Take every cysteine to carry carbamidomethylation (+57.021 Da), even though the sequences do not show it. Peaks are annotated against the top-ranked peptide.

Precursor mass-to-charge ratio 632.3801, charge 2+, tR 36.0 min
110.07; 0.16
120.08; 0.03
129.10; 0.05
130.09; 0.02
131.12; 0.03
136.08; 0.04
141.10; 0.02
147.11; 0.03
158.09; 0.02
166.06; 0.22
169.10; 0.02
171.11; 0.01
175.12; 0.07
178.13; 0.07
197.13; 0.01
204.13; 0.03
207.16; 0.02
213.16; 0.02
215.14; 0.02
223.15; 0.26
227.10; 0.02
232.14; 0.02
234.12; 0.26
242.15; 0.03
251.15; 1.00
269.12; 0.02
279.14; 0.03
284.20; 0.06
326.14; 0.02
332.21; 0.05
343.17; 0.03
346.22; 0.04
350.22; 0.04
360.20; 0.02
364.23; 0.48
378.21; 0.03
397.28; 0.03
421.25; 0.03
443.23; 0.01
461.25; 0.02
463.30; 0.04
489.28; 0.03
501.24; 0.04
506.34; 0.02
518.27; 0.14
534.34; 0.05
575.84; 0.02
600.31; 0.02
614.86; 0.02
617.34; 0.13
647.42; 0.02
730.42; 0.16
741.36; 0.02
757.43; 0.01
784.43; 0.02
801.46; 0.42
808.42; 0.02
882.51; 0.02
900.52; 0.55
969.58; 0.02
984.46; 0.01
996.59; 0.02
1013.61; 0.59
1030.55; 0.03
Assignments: imm. H 110.07, y1-NH3+ 158.09, int. VA 171.11, y1+ 175.12, int. LV 213.16, a2+ 223.15, y2+ 232.14, b2+ 251.15, int. LVA 284.20, y3-NH3+ 343.17, b3-H2O+ 346.22, int. HLV 350.22, y3+ 360.20, b3+ 364.23, int. LVAL 397.28, int. HLVA 421.25, y4-H2O+ 443.23, y4+ 461.25, b4+ 463.30, y5-NH3+ 501.24, a5+ 506.34, y5+ 518.27, b5+ 534.34, y11++ 575.84, y6-NH3+ 600.31, y6+ 617.34, b6+ 647.42, y7+ 730.42, y8-NH3+ 784.43, y8+ 801.46, y9+ 900.52, y10-NH3+ 996.59, y10+ 1013.61
Peptide: LHLVALVGTQGR
Probability: 99%
Mods: none
Calculated mass: 1262.7459 Da
Share of listed intensity explained: 79%
Bond coverage: 11 of 11
Stretches of unproven order: none

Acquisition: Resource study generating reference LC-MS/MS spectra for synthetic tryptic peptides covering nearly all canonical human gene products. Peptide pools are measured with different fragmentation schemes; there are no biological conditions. Sample conditions: run type: standard. Fragmentation type: HCD. The sample consists of synthetic peptides.